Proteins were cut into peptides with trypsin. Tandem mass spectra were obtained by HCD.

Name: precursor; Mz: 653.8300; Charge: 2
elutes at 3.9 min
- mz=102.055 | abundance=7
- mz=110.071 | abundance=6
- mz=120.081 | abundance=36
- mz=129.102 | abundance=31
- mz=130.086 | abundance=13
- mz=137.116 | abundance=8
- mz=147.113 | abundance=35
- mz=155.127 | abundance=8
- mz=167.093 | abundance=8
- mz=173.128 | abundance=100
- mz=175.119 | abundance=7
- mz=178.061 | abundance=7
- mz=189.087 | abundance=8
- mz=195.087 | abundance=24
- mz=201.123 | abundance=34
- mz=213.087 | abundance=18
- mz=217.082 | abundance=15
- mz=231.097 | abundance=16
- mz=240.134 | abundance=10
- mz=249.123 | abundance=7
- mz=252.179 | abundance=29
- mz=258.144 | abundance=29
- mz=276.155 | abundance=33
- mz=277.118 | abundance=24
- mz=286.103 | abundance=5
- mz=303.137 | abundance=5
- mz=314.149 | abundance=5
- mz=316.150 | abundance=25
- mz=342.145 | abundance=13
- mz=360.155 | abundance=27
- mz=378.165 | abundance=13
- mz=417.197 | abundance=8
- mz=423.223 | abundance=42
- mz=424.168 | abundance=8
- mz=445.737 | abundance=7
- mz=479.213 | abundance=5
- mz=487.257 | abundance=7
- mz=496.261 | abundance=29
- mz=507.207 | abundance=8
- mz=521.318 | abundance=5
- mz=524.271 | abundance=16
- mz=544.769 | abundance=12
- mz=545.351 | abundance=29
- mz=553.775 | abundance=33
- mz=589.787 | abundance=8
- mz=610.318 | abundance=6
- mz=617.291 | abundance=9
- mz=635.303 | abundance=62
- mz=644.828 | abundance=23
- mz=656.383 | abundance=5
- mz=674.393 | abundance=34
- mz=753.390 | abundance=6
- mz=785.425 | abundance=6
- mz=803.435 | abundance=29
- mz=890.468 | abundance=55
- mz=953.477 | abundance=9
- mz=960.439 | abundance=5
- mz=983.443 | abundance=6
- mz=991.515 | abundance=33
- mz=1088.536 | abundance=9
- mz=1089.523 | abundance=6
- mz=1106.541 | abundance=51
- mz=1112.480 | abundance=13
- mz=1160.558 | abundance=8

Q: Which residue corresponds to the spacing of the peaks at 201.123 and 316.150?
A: The residue matching the gap of 115.027 is aspartate (D), residue mass 115.027.

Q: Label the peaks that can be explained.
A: 173.128 [a2]; 890.468 [y8]; 1106.541 [y10]; 147.113 [y1]; 674.393 [y6]; 201.123 [b2]; 991.515 [y9]; 553.775 [y10++]; 129.102 [y1-H2O]; 545.351 [y5]; 803.435 [y7]; 496.261 [y9++]; 316.150 [b3]; 644.828 [p-H2O++]; 217.082 [DT internal]; 130.086 [y1-NH3]; 544.769 [y10-H2O++]; 1088.536 [y10-H2O]; 1160.558 [b11]; 417.197 [b4]; 189.087 [TS internal]; 445.737 [y8++]; 102.055 [E immonium]; 487.257 [y9-H2O++]; 610.318 [y11++]; 1089.523 [y10-NH3]; 785.425 [y7-H2O]; 656.383 [y6-H2O]

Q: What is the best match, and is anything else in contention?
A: SLDTSEEGGRKK - 99%

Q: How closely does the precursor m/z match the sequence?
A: m/z calculated: 653.8335. Resulting error: -5.4 ppm.

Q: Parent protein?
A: Condensin complex subunit 3 (NCAPG, Q9BPX3), residues 411 to 422.

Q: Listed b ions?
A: b2, b3, b4 and b11.

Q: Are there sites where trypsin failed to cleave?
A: 2 in total, after R10 and K11.